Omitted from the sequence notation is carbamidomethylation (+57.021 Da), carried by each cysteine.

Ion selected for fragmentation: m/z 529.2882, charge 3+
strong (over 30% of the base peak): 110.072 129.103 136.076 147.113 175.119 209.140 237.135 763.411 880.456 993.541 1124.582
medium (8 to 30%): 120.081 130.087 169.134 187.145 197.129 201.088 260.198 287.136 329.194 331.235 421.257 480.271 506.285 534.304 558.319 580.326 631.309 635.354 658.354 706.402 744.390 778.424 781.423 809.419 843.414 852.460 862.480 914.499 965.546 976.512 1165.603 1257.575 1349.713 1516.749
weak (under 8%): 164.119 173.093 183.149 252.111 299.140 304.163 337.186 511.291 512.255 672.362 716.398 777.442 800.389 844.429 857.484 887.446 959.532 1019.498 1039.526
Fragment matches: y1 = 147.113, y2 = 260.198, y3 = 331.235, y6 = 706.402, y7 = 777.442, y8 = 914.499, y10 = 1165.603, y12 = 1349.713, b2 = 237.135, b4 = 421.257, b5 = 558.319, b6 = 672.362, b7 = 809.419, b8 = 880.456, b9 = 993.541, b10 = 1124.582, y1-H2O = 129.103, y1-NH3 = 130.087, b9-NH3 = 976.512, a2 = 209.140, a7 = 781.423, a8 = 852.460, a9 = 965.546, int(HN) = 252.111, imm. H = 110.072
Peptide candidates:
#1 HVAIHNHALMMALK, firm
Mass error: +2.9 ppm
Explained intensity: 53%
Measured neutral mass: 1584.843 Da
Order taken from the database: H1-V2, A3-I4

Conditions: Derived from Streptomyces rimosus subsp. rimosus. The sample: material: cells. Protein cleavage by trypsin. The spectra were recorded on Q Exactive HF. Fragment peaks have been charge-reduced to 1+ wherever their charge could be determined.